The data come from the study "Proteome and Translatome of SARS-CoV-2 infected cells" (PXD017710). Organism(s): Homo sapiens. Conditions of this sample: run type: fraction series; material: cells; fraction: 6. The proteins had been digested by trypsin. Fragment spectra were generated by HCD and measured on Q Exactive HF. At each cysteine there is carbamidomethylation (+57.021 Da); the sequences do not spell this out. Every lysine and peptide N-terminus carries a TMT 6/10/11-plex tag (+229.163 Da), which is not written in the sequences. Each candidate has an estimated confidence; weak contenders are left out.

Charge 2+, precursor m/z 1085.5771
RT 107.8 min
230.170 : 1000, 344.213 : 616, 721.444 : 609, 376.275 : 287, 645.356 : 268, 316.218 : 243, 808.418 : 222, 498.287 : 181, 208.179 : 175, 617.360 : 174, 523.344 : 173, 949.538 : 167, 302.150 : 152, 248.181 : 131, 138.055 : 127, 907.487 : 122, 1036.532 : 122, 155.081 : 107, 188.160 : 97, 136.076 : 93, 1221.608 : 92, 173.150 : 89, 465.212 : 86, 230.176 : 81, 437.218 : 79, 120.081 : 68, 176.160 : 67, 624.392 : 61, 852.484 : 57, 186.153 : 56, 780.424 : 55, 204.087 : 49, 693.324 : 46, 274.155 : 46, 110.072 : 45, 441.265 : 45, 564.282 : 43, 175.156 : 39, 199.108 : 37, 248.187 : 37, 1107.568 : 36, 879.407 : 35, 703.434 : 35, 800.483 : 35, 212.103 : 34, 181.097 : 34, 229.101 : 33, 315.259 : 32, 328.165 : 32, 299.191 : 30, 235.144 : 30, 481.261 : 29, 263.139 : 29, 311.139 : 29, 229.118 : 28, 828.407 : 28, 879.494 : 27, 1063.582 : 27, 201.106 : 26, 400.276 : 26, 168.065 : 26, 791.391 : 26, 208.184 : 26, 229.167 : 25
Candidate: NPGFYVEANPMPTFK
Conf.: 99%
Formula: C96[13C]8H154N20[15N]2O26S; Calculated monoisotopic mass: 2169.1334 Da; Intensity explained: 80%; Bond coverage: 14 of 14; Protein match: 1-phosphatidylinositol 4,5-bisphosphate phosphodiesterase gamma-1 (PLCG1, P19174); Location: 779-793; Protein's organism: Homo sapiens; Measured neutral mass: 2169.140 Da
Marked peaks:
230.170 : 1000 [intact tag], 344.213 : 616 [b1], 721.444 : 609 [y4], 376.275 : 287 [y1], 645.356 : 268 [b4], 316.218 : 243 [a1], 808.418 : 222 [b5], 498.287 : 181 [b3], 208.179 : 175 [unknown], 617.360 : 174 [a4], 523.344 : 173 [y2], 949.538 : 167 [y6], 302.150 : 152 [PGF internal], 248.181 : 131 [unknown], 138.055 : 127 [unknown], 907.487 : 122 [b6], 1036.532 : 122 [b7], 155.081 : 107 [PG internal], 188.160 : 97 [unknown], 136.076 : 93 [Imm-Y], 1221.608 : 92 [b9], 173.150 : 89 [unknown], 465.212 : 86 [PGFY internal], 230.176 : 81 [unknown], 437.218 : 79 [unknown], 120.081 : 68 [Imm-F], 176.160 : 67 [unknown], 624.392 : 61 [y3], 852.484 : 57 [y5], 186.153 : 56 [unknown], 780.424 : 55 [a5], 204.087 : 49 [unknown], 693.324 : 46 [PGFYVE internal], 274.155 : 46 [unknown], 110.072 : 45 [unknown], 441.265 : 45 [b2], 564.282 : 43 [PGFYV internal], 175.156 : 39 [unknown], 199.108 : 37 [PT internal], 248.187 : 37 [unknown], 1107.568 : 36 [b8], 879.407 : 35 [unknown], 703.434 : 35 [y4-H2O], 800.483 : 35 [unknown], 212.103 : 34 [NP internal], 181.097 : 34 [PT-H2O internal], 229.101 : 33 [PM internal], 315.259 : 32 [unknown], 328.165 : 32 [unknown], 299.191 : 30 [unknown], 235.144 : 30 [YV-CO internal], 481.261 : 29 [b3-NH3], 263.139 : 29 [YV internal], 311.139 : 29 [FY internal], 229.118 : 28 [VE internal], 828.407 : 28 [unknown], 879.494 : 27 [a6], 1063.582 : 27 [y7], 201.106 : 26 [PM-CO internal], 400.276 : 26 [unknown], 168.065 : 26 [unknown], 791.391 : 26 [b5-NH3], 208.184 : 26 [unknown], 229.167 : 25 [unknown]